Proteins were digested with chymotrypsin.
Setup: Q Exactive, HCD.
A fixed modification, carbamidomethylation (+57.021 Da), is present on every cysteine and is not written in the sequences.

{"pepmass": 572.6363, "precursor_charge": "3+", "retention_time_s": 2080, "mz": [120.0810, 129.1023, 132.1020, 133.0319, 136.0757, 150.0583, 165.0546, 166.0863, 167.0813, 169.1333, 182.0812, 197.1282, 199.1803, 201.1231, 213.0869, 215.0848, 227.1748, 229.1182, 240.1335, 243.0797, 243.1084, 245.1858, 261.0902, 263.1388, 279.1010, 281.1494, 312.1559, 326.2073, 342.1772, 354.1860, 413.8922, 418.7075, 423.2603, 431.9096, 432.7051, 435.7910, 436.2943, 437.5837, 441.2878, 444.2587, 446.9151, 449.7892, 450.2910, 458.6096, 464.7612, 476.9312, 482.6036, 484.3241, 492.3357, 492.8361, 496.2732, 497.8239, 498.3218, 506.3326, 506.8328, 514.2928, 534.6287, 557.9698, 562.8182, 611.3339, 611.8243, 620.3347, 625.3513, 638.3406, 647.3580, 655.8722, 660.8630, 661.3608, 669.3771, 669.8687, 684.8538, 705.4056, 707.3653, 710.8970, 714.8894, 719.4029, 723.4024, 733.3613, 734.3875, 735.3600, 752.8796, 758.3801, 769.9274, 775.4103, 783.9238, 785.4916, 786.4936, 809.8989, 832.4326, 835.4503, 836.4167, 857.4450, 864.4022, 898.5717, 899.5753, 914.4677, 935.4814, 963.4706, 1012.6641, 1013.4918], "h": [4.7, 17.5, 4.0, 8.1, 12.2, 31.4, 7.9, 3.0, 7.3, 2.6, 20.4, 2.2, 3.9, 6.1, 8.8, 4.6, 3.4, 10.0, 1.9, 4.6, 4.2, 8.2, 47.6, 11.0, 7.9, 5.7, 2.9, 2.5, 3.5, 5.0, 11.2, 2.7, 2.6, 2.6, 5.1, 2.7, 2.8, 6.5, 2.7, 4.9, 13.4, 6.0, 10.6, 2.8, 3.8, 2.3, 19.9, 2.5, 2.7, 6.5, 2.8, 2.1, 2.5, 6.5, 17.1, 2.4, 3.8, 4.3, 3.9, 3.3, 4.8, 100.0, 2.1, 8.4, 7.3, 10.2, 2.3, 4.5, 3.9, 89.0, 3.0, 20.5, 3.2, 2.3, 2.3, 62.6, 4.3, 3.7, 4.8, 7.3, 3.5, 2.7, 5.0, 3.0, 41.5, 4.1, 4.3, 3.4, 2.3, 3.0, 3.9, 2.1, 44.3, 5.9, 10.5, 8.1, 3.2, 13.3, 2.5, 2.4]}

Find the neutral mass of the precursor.
Multiplying (m/z − 1.00728) by 3 gives a neutral mass of 1714.887 Da.

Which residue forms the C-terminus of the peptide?
Methionine, symbol M.

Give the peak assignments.
y1+ 150.0583, y2+ 279.1010, b7++ 464.7612, b9++ 562.8182, b10++ 620.3347, b11++ 669.8687, b12++ 719.4029, b13++ 783.9238, y2-H2O+ 261.0902, b10-H2O++ 611.3339, b10-NH3++ 611.8243, b11-H2O++ 660.8630, b11-NH3++ 661.3608, b12-NH3++ 710.8970, b13-NH3++ 775.4103, internal VP-CO 169.1333, internal VP 197.1282, internal VE-CO 201.1231, internal VE 229.1182, internal PVD 312.1559

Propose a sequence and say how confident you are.
RMREKQVPVDVVEM, 99%

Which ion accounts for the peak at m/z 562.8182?
At m/z 562.8182 the ion is b9++, which denotes the first 9 residues (RMREKQVPV), charge 2+.

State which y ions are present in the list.
y1 and y2.